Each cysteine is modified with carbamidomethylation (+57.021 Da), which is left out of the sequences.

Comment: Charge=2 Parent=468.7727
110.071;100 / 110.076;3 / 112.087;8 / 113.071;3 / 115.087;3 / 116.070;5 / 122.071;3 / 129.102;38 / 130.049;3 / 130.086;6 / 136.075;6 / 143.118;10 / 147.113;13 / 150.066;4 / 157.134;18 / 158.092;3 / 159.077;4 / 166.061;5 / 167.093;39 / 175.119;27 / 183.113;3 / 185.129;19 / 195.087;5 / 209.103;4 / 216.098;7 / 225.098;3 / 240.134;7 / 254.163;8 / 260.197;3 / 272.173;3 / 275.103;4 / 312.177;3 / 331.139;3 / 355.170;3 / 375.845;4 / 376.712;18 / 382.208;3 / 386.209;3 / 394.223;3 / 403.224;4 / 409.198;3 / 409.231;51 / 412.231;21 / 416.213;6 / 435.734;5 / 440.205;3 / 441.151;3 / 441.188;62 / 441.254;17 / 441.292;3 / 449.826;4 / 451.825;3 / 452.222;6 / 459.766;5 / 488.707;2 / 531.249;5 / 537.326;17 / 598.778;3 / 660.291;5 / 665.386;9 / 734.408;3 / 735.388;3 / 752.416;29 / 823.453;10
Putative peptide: LASQKPHR
Reliability: confident, 99%
Matched intensity: 53%; Bonds covered: 7 of 7; Peptide ends: one end was not made by the enzyme
Peak labels: imm(H) 110.07; y3 409.23; y6 752.42; y1 175.12; y7^2 412.23; b2 185.13; y6^2 376.71; a2 157.13; y4 537.33; y7 823.45; y5 665.39; imm(R-17) 112.09; internal SQ 216.10; precursor-18^2 459.77; y7-18^2 403.22; internal AS 159.08; y1-17 158.09; y6-17 735.39; b4-18 382.21; y2 312.18; y6-18 734.41

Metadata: Cleaved with trypsin. Mass spectrometer Orbitrap Exploris 480, fragmentation HCD.